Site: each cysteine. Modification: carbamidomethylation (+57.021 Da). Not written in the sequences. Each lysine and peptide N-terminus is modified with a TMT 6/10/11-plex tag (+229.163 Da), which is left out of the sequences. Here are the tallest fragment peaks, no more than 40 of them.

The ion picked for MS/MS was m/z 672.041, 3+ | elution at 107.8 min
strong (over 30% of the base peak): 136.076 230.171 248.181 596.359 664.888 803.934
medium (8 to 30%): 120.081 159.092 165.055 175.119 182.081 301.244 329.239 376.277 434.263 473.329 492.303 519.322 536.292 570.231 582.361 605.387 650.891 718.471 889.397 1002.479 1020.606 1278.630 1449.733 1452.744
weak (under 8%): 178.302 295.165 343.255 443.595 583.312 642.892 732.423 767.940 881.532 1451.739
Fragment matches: 182.081: y1 +Y, 295.165: y2 +L, 329.239: b1 +V, 492.303: b2 +Y, 605.387: b3 +L, 718.471: b4 +L, 881.532: b5 +Y, 519.322: b6++ +R, 596.359: b8++ +PG, 664.888: b9++ +H, 803.934: b11++ +YD, 1278.630: y10-H2O, 1020.606: b6-NH3, 301.244: a1, 570.231: internal PGHYD, 136.076: Y immonium, 230.171: intact tag
Sequence: VYLLYRPGHYDILY
Probability correct: 99%
Could also be: none
Calculated mass: 2013.0927 Da; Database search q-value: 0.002; Protein: Ubiquitin thioesterase OTUB1 (Otub1, Q7TQI3); Location: 257-270; Species: Mus musculus; Measured neutral mass: 2013.101 Da; Order taken from the database: P7-G8, Y10-D11

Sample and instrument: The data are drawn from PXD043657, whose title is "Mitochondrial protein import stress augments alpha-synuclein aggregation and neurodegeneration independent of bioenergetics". The analysed material came from Mus musculus. Conditions of this sample: material: spinal cord, Triton X-100 insoluble fraction; extract: 0.5% Triton X-100 insoluble fraction. Cleavage enzyme: trypsin. The measurements were made on Orbitrap Fusion Lumos.